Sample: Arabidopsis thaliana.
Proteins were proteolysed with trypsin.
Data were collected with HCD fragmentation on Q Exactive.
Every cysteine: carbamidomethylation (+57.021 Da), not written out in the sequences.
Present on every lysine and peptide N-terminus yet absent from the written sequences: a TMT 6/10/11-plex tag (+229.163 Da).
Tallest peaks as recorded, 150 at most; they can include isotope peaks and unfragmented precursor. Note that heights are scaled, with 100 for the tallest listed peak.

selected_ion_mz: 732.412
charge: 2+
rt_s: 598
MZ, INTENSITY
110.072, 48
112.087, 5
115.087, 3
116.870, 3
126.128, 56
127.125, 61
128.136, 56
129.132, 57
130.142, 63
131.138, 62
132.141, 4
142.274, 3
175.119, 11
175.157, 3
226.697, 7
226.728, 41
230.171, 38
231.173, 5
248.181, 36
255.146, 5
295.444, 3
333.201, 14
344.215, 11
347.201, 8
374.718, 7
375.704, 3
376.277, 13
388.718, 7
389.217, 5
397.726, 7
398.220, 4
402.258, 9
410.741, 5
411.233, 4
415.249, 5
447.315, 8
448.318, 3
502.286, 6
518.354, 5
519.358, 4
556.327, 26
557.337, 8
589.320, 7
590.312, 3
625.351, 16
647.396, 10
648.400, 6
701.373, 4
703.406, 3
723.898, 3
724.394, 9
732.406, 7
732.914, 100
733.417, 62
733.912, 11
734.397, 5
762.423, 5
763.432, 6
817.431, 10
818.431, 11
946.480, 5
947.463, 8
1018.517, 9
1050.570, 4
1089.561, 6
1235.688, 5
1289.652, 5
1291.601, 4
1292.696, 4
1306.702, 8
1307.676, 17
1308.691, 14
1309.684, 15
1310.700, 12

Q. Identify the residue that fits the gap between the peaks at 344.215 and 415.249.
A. The peaks are 71.034 apart, matching alanine (A) with residue mass 71.037.

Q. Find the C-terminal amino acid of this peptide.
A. The residue is lysine (K).

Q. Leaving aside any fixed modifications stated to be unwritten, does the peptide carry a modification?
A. No.

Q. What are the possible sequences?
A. NASSIDEAAK
Reliability: 99%

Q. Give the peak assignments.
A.
126.13  reporter
127.13  reporter
128.14  reporter
129.13  reporter
130.14  reporter
131.14  reporter
132.14  reporter iso1
230.17  cleaved tag
231.17  cleaved tag iso1
344.22  b1
376.28  y1
398.22  b2-NH3
415.25  b2
447.32  y2
448.32  y2 iso1
502.29  b3
518.35  y3
589.32  b4
647.40  y4
648.40  y4 iso1
723.90  parent-NH3++
732.41  parent++
762.42  y5
817.43  b6
946.48  b7

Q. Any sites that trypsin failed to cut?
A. Missed cleavages: none.

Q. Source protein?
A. Hydroxymethylglutaryl-CoA synthase (HMGS, P54873), residues 269 to 278; number of other genes with the same peptide: 1.